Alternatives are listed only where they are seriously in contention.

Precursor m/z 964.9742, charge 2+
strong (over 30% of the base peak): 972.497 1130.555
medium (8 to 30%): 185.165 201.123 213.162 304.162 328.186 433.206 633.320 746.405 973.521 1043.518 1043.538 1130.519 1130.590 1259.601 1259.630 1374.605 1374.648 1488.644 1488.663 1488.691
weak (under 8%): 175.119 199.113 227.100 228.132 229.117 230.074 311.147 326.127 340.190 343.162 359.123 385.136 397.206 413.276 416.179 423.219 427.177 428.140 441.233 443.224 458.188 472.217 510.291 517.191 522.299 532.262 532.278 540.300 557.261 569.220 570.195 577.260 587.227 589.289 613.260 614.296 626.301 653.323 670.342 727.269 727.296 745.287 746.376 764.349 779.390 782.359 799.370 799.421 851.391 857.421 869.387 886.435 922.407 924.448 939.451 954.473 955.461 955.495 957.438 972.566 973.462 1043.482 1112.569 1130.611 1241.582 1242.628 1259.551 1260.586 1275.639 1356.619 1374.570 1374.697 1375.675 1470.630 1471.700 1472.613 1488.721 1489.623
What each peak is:
175.119 y1
185.165 a2
201.123 internal TV
213.162 b2
229.117 internal DL
304.162 y2
328.186 b3
340.190 internal PEL
343.162 internal DLN
359.123 internal NDE
416.179 y3-NH3
433.206 y3
441.233 internal PELT
458.188 internal DLND
532.278 y4
540.300 internal PELTV
633.320 y5
653.323 b6-NH3
670.342 b6
746.405 y6
782.359 b7-NH3
799.370 b7
857.421 y7-H2O
869.387 b8-NH3
939.451 b9-H2O
954.473 y8-H2O
955.461 y8-NH3
957.438 b9
972.497 y8
1043.538 y9
1112.569 y10-H2O
1130.555 y10
1241.582 y11-H2O
1259.601 y11
1356.619 y12-H2O
1374.648 y12
1488.691 y13
Proposed sequence: IVDLNDESAPELTVEER 99%
Chemical formula: C81H133N21O33
Monoisotopic mass: 1927.9375 Da
Mass error: -1.9 ppm
Intensity explained: 60%
Bonds covered: 14 of 16
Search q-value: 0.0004
Order not fixed by the main ion series: I1-V2, P10-E11

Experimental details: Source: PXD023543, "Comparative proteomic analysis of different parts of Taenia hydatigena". Source species: Taenia hydatigena. The study compares the proteomes of two parts of the larval cyst (Cysticercus tenuicollis) of the canine tapeworm Taenia hydatigena: the scolex (CS) and the cyst without the scolex (CWS). The cysts were collected from the mesentery of slaughtered sheep and profiled by label-free LC-MS/MS, with selected proteins validated by Western blotting. Digestion protease: trypsin. The experiment used TripleTOF 5600 as its mass spectrometer.